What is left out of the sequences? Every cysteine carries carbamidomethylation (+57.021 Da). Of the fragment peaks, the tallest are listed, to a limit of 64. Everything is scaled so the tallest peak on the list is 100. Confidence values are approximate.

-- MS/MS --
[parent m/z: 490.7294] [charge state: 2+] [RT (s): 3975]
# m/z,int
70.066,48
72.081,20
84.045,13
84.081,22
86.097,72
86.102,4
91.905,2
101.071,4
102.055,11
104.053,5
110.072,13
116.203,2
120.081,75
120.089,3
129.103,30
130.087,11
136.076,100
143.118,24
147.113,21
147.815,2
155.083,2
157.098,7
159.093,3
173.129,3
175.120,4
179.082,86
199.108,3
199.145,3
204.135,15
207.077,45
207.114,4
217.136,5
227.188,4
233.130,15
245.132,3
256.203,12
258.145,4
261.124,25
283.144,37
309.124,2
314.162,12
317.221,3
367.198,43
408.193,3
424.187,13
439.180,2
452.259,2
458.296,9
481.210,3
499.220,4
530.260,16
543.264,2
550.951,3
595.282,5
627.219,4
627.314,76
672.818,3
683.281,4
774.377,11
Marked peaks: 147.11 -> y1; 204.14 -> y2; 367.20 -> y3; 530.26 -> y4; 627.31 -> y5; 314.16 -> y5(2+); 774.38 -> y6; 207.08 -> b1; 129.10 -> y1-18; 130.09 -> y1-17; 179.08 -> a1; 233.13 -> internal-PY-28; 261.12 -> internal-PY; 408.19 -> internal-FPY; 424.19 -> internal-PYY; 481.21 -> internal-PYYG; 70.07 -> Imm-P; 84.08 -> Imm-K-17; 120.08 -> Imm-F; 136.08 -> Imm-Y
Matches:
- [Carbamyl]-YFPYYGK - 0.99
Elemental formula: C50H61N9O12
Error: +0.3 ppm
Cleavages seen: 6 of 6
Precursor neutral mass: 979.444 Da
Stretches of unproven order: none

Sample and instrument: The sample comes from Homo sapiens. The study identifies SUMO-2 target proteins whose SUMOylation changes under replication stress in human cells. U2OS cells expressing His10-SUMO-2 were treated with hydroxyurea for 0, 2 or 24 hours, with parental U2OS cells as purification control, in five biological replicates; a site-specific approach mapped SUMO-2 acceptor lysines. Sample details: strain: U2OS; treatment: hydroxyurea; time: 24 h; extract: His10-SUMO-2 conjugate purification (denaturing). The technique used to fragment the peptides was HCD.